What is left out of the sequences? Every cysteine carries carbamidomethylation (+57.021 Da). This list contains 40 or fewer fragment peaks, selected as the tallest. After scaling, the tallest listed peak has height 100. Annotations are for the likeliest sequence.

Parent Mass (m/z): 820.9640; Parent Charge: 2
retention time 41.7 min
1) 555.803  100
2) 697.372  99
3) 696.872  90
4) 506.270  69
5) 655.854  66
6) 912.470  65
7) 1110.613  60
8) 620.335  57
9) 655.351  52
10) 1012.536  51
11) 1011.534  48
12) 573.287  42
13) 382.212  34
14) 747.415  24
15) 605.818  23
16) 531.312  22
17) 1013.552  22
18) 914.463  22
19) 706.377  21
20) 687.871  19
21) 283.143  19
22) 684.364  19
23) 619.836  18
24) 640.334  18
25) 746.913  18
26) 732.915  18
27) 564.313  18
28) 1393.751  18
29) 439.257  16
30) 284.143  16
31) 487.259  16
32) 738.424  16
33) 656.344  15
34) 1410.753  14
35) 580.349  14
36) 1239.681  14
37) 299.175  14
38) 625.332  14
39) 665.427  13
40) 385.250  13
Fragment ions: 531.312: y5, 573.287: b5, 912.470: b8, 1011.534: b9, 506.270: b9^2, 1110.613: b10, 555.803: b10^2, 619.836: b11^2, 655.351: b12^2, 1410.753: b13, 385.250: y4-18, 696.872: b13-18^2, 697.372: b13-17^2, 439.257: int PEIV, 655.854: b12^2 iso1, 1012.536: b9 iso1
Peptide: KDIESPEIVVQATVL
Est. probability: 0.99
Alternatives: nothing close
Molecular formula: C73H125N17O25
Monoisotopic mass: 1639.9033 Da
Intensity explained: 63%
Bond coverage: 7 of 14
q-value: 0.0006
Measured neutral mass: 1639.913 Da
Stretches of unproven order: K1-S5, P6-I8, V14-L15

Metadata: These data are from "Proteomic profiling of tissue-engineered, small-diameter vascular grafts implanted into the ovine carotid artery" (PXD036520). The sample material stems from Ovis aries. The peptides result from digestion with trypsin. Instrument used: timsTOF Pro.